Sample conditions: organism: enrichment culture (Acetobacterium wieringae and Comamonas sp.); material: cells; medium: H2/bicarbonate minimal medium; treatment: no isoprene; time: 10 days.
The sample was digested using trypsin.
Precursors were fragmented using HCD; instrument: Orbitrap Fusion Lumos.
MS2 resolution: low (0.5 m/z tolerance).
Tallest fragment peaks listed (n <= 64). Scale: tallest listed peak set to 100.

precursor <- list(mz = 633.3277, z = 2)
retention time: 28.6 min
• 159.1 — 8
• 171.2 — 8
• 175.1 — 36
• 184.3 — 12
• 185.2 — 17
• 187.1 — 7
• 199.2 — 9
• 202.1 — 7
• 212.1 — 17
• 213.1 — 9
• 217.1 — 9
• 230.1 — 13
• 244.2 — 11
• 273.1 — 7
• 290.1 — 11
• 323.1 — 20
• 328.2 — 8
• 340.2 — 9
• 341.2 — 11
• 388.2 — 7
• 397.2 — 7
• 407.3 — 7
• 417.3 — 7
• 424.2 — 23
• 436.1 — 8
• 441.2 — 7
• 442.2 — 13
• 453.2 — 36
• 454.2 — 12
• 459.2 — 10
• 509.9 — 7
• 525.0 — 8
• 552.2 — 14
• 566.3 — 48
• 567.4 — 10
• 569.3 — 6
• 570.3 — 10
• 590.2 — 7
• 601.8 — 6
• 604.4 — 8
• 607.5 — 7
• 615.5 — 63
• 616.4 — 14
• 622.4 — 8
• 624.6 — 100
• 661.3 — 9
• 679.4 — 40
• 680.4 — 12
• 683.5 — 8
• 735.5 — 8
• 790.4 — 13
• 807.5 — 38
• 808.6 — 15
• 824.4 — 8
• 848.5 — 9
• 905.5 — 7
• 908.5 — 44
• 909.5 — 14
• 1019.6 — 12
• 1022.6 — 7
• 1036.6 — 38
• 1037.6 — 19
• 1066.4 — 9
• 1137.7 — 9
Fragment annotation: y1 175.1, y2 290.1, y3 453.2, y4 566.3, y5 679.4, y6 807.5, y7 908.5, y8 1036.6, y9 1137.7, b2 230.1, b4 459.2, y2-NH3 273.1, y3-NH3 436.1, y6-NH3 790.4, y8-NH3 1019.6, y8-H2O++ 509.9, b2-H2O 212.1, b3-H2O 340.2, b3-NH3 341.2, b4-H2O 441.2, b4-NH3 442.2, b5-H2O 569.3, b5-NH3 570.3, a2 202.1, parent-H2O++ 624.6, y3 M+1 454.2, y4 M+1 567.4, y5 M+1 680.4, y6 M+1 808.6, y7 M+1 909.5, y8 M+1 1037.6
Candidate: QTQTQLLYDR (confidence 0.99)
Chemical formula: C54H88N16O19 | Calculated mass: 1264.6412 Da | Mass error: -0.3 ppm | Intensity explained: 63% | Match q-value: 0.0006 | Order taken from the database: none